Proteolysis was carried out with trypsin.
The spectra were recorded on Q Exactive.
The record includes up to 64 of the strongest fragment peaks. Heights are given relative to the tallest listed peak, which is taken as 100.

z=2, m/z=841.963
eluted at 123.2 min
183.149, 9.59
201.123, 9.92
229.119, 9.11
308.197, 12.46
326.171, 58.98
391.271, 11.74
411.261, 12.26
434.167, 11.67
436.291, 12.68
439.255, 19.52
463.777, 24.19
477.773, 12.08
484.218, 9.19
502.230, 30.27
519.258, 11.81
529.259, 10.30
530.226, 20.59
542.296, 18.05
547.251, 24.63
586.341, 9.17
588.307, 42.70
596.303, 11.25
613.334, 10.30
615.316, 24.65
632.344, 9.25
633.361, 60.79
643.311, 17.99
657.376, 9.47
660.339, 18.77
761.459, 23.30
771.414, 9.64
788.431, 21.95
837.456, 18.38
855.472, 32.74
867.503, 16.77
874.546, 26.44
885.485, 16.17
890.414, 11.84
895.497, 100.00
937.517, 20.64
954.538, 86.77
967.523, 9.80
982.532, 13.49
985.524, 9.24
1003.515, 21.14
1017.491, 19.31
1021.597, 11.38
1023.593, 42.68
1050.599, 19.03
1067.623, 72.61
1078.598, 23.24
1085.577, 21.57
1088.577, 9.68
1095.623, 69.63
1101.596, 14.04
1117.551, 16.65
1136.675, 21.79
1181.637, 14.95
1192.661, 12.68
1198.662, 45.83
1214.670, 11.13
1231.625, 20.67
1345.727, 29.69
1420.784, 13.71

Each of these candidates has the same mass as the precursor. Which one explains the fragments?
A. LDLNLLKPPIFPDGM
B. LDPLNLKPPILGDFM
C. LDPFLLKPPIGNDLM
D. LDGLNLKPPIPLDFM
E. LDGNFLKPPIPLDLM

Answer: E

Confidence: 99%
Peak annotations: 895.50 y8 | 954.54 a9 | 1067.62 a10 | 1095.62 b10 | 633.36 int(PPIPLD) | 326.17 int(PLD) | 588.31 y5 | 1023.59 y9 | 547.25 b5 | 1078.60 b10-NH3 | 788.43 b7 | 1136.68 y10 | 530.23 b5-NH3 | 439.26 int(IPLD) | 660.34 b6 | 643.31 b6-NH3 | 885.49 b8 | 1420.78 b13 | 982.53 b9 | 436.29 int(LKPP) | 308.20 int(PPI) | 519.26 a5 | 434.17 int(DGNF) | 201.12 a2 | 632.34 a6 | 229.12 b2